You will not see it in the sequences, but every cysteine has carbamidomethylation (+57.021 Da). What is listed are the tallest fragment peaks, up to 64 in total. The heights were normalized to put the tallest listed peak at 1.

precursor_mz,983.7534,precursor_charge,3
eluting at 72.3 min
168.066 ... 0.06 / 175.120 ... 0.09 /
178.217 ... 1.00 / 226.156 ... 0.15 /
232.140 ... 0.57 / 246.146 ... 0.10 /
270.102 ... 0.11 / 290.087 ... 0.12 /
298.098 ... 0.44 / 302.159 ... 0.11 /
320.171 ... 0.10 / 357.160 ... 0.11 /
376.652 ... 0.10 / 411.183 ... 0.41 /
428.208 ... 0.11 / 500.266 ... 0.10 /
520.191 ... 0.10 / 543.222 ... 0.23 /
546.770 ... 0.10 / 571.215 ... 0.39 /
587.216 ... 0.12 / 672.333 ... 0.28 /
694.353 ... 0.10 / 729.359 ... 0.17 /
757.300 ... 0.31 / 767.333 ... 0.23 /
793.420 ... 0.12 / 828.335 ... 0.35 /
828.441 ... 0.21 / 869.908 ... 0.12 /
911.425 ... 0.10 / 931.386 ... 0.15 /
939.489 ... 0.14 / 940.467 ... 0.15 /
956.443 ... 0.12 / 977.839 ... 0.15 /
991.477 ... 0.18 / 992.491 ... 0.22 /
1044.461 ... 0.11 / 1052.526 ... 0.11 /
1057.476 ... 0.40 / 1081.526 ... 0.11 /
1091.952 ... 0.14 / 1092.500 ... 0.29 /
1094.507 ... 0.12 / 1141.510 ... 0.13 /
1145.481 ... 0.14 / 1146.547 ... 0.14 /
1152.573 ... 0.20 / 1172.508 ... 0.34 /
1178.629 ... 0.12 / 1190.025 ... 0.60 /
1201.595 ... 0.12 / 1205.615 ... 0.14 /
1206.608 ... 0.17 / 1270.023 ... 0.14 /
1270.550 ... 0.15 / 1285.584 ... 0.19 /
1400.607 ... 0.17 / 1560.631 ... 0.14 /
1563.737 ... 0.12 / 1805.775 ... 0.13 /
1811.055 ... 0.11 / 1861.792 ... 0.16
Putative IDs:
1. LCHCPVGYTGPFCDLDTKASCYDGR - high, 99%
Mods: only the fixed ones; Chemical formula: C124H185N35O41S4; Theoretical neutral mass: 2948.2350 Da; Precursor mass error: +1.1 ppm; Matched intensity: 50%; Backbone bonds with an ion: 16 of 24; Observed mass: 2948.238 Da
Fragment annotation:
175.12 → y1
232.14 → y2
270.10 → int(CH-CO)
298.10 → int(CH)
357.16 → int(CPV)
411.18 → b3
520.19 → int(PFCD)
543.22 → a4
571.22 → b4
757.30 → y6
767.33 → b6
828.34 → y7
931.39 → y16++
956.44 → y8
1057.48 → y9
1091.95 → y19++
1141.51 → y20++
1145.48 → b10
1172.51 → y10
1190.03 → y21++
1270.02 → y22++
1285.58 → y11
1400.61 → y12
1560.63 → y13
1861.79 → y16

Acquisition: The material is from Macaca mulatta. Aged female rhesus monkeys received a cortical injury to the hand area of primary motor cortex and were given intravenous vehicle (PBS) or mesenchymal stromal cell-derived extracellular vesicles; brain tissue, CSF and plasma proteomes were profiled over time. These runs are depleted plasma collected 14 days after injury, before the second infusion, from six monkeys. Sample details: material: depleted plasma; health: cortical injury of primary motor cortex; time: 14 days after injury (before second infusion). The peptides come from proteins digested with trypsin. Note that the data were acquired on Orbitrap Fusion Lumos with HCD fragmentation.